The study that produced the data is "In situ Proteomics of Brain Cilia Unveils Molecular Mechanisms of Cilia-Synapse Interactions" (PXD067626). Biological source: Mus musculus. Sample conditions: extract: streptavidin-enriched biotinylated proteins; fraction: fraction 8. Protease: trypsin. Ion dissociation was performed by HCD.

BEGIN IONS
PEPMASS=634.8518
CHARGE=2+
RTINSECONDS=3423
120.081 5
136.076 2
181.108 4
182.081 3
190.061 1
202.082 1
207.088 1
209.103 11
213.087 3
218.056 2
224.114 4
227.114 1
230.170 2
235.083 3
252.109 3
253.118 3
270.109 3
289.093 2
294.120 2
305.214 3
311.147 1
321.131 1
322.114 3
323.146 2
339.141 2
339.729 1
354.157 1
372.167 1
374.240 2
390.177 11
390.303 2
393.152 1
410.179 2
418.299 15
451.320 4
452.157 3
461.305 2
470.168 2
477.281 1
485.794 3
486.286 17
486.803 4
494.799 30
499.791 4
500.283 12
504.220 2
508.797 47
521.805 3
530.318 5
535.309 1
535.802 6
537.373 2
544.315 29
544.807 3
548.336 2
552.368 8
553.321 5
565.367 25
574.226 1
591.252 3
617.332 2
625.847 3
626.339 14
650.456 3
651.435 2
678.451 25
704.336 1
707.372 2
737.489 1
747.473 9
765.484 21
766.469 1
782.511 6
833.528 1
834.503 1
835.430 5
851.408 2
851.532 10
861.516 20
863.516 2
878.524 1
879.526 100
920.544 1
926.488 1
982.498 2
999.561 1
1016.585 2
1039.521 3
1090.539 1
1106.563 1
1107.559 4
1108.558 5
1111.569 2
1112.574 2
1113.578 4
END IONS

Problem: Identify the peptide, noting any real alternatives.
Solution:
#1 [TMTpro]-LFISNHAY (0.99)

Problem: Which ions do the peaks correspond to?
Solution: [(182.081, "y1+"), (253.118, "y2+"), (390.177, "y3+"), (504.220, "y4+"), (591.252, "y5+"), (704.336, "y6+"), (851.408, "y7+"), (418.299, "b1+"), (565.367, "b2+"), (678.451, "b3+"), (765.484, "b4+"), (879.526, "b5+"), (1016.585, "b6+"), (508.797, "b6++"), (544.315, "b7++"), (372.167, "y3-H2O+"), (574.226, "y5-NH3+"), (747.473, "b4-H2O+"), (861.516, "b5-H2O+"), (999.561, "b6-NH3+"), (499.791, "b6-H2O++"), (500.283, "b6-NH3++"), (535.309, "b7-H2O++"), (535.802, "b7-NH3++"), (390.303, "a1+"), (537.373, "a2+"), (650.456, "a3+"), (737.489, "a4+"), (851.532, "a5+"), (625.847, "prec-H2O++"), (626.339, "prec-NH3++"), (181.108, "HA-CO internal"), (202.082, "SN internal"), (209.103, "HA internal"), (224.114, "NH-CO internal"), (252.109, "NH internal"), (321.131, "SNH-H2O internal"), (323.146, "NHA internal"), (339.141, "SNH internal"), (410.179, "SNHA internal"), (120.081, "imm F"), (136.076, "imm Y"), (305.214, "tag ion")]

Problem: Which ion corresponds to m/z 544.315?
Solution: The annotation at m/z 544.315 is b7++, which stands for the first 7 residues (LFISNHA), charge 2+.

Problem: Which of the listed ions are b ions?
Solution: b1, b2, b3, b4, b5, b6 and b7.